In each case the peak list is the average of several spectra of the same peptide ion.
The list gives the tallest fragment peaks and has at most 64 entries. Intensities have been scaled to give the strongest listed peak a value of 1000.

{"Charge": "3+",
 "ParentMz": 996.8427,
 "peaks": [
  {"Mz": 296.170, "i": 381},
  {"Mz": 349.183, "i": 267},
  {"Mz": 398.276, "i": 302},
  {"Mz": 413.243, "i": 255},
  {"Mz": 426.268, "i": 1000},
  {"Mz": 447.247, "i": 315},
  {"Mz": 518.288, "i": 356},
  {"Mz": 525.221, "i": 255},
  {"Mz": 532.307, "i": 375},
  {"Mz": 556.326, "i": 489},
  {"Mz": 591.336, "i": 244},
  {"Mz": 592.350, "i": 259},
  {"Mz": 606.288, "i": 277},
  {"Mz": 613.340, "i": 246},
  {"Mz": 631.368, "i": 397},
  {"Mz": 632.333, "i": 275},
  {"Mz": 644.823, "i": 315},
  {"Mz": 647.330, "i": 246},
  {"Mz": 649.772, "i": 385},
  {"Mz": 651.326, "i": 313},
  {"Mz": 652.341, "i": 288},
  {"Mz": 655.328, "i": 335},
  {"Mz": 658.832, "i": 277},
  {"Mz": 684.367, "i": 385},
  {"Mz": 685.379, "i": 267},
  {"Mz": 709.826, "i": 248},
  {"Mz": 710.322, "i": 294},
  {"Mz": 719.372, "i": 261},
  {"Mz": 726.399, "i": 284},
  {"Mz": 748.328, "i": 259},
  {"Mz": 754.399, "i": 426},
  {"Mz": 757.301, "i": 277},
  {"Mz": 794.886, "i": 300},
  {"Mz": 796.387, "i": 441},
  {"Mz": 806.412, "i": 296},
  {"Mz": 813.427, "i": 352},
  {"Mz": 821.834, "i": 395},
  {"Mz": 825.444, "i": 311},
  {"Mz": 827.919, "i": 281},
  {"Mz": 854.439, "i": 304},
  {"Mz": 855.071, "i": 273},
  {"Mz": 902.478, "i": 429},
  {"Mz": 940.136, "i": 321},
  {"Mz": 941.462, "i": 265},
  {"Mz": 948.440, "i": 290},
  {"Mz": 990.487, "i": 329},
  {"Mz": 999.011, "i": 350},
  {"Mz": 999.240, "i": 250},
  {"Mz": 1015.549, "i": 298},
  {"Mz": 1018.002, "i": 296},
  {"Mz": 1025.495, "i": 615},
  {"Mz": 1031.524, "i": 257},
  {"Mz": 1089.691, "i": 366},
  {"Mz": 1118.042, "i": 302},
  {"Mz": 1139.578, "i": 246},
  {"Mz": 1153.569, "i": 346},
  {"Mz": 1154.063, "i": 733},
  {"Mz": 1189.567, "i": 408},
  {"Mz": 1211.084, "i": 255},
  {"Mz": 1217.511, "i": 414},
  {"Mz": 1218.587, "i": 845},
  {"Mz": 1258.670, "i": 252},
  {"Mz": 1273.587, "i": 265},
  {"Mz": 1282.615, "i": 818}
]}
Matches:
- AVAALQEAAEAYLVGLFEDTNLC[Carbamidomethyl]AIHAK (0.90)
Modified residues: carbamidomethylation on C23
Formula: C133H210N34O42S
Monoisotopic mass: 2987.5063 Da
Matched intensity: 27%
Bond coverage: 9 of 27
Residues the ladder does not order: A1-V2, A3-L5, Q6-E7, Y12-V14, G15-L16, F17-K28
Fragment annotation:
398.28 → a5
426.27 → b5
709.83 → y12++
710.32 → y12++ iso1
726.40 → a8
754.40 → b8
794.89 → y14++
825.44 → b9
940.14 → y26+++
1018.00 → y18++
1025.50 → b11
1118.04 → y20++
1153.57 → y21++
1154.06 → y21++ iso1
1273.59 → y23-NH3++

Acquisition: In terms of species, the sample is from Zea mays. For these spectra the fragmentation method was CID.